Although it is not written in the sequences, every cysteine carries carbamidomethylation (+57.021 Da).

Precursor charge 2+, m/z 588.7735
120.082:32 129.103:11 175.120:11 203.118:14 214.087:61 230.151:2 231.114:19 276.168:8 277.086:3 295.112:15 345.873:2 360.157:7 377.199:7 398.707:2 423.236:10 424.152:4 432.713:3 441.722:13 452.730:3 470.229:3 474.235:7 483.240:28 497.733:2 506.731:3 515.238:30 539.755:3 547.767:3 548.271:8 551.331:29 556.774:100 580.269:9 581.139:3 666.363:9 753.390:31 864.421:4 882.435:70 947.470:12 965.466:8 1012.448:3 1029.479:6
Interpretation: FM[Oxidation]ESDKFTR
ID confidence: 99%
PTMs: oxidation on M2 | Elemental formula: C51H77N13O17S | Precursor error: +3.7 ppm | Intensity explained: 76% | Bonds covered: 8 of 8 | Measured neutral mass: 1175.532 Da
Identified fragments: 175.120 -> y1, 276.168 -> y2, 423.236 -> y3, 551.331 -> y4, 666.363 -> y5, 753.390 -> y6, 377.199 -> y6^2+, 882.435 -> y7, 441.722 -> y7^2+, 1029.479 -> y8, 515.238 -> y8^2+, 295.112 -> b2, 424.152 -> b3, 864.421 -> y7-H2O, 432.713 -> y7-H2O^2+, 965.466 -> y8-CH4SO, 1012.448 -> y8-NH3, 483.240 -> y8-CH4SO^2+, 506.731 -> y8-NH3^2+, 231.114 -> b2-CH4SO, 360.157 -> b3-CH4SO, 556.774 -> p-CH4SO^2+, 277.086 -> int(M[Oxidation]E), 120.082 -> imm. F

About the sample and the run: The origin of the sample is Homo sapiens. Peptides were generated by digestion with trypsin. MS/MS fragmentation: HCD.